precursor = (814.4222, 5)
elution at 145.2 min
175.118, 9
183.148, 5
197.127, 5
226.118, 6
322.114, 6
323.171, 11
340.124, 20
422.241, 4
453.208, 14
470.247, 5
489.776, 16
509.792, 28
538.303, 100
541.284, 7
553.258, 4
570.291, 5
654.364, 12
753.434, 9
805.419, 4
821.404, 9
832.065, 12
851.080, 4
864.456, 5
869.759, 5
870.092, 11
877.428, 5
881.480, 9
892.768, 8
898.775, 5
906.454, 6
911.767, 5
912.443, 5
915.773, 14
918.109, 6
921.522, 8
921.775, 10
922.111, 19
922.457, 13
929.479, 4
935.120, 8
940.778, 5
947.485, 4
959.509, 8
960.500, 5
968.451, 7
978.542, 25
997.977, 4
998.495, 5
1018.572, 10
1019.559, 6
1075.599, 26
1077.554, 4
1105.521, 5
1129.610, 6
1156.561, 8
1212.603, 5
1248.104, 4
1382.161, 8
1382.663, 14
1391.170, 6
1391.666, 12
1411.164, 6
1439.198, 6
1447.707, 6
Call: DSHIWSIEHPTYSALTRPLC[+57.0215]ELSSLVPPQVLATH[+57.0215]R
Confidence: 75%
Interpreted peaks: y9(2+) = 538.303, y9 = 1075.599, y8 = 978.542, b3 = 340.124, y8(2+) = 489.776, b24-NH3(2+) = 1382.663, b4 = 453.208, b24(2+) M+1 = 1391.666, b21(3+) = 832.065, y5 = 654.364, b22(3+) M+1 = 870.092, int(PPQ) = 323.171, y6 = 753.434, y1 = 175.118, b24-H2O(2+) = 1382.161, b8 = 968.451, y4 = 541.284, b3-H2O = 322.114, b25-NH3(2+) = 1439.198, int(PQ) = 226.118, b24(2+) = 1391.170, b25(2+) = 1447.707, b23(3+) = 898.775, y3 = 470.247, b22(3+) = 869.759, y7-NH3 = 864.456, int(VP) = 197.127, b26(3+) = 998.495, b9(2+) = 553.258, b17(2+) = 997.977, int(VPPQ) = 422.241

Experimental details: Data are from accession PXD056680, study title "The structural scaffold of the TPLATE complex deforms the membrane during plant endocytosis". The biological material was derived from Arabidopsis thaliana. The peptides result from digestion with trypsin.